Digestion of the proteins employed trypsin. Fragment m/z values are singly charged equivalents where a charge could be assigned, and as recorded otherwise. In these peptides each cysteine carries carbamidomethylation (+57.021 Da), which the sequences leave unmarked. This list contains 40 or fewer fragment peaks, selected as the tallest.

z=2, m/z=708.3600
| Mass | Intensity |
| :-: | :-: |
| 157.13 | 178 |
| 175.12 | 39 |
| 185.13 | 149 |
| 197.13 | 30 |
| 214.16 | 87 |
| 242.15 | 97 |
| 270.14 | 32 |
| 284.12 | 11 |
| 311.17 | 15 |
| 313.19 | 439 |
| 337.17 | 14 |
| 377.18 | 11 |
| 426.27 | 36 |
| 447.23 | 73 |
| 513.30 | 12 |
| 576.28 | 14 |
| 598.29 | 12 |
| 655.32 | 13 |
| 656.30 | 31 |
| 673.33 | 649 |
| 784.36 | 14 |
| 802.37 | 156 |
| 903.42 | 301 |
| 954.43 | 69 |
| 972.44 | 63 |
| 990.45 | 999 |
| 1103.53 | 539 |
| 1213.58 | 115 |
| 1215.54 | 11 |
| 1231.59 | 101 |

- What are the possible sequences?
  1. AIQISTEPEGSQR | 0.99

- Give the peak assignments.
  990.45,y9
673.33,y6
1103.53,y10
313.19,b3
903.42,y8
157.13,a2
802.37,y7
185.13,b2
1213.58,y11-H2O
1231.59,y11
242.15,internal-IQ
214.16,internal-IQ-CO
447.23,y4
972.44,y9-H2O
175.12,y1
426.27,b4
656.30,y6-NH3
784.36,y7-H2O
337.17,y6++
655.32,y6-H2O
513.30,b5
284.12,internal-PEG

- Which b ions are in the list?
  b2, b3, b4 and b5.

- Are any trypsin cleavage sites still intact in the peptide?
  No.

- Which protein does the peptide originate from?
  Hemolin (LOC113493366, A0A7E5VFP6, Trichoplusia ni), residues 680 to 692.

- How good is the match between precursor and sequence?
  Error in ppm: +0.2 (calculated m/z 708.3599).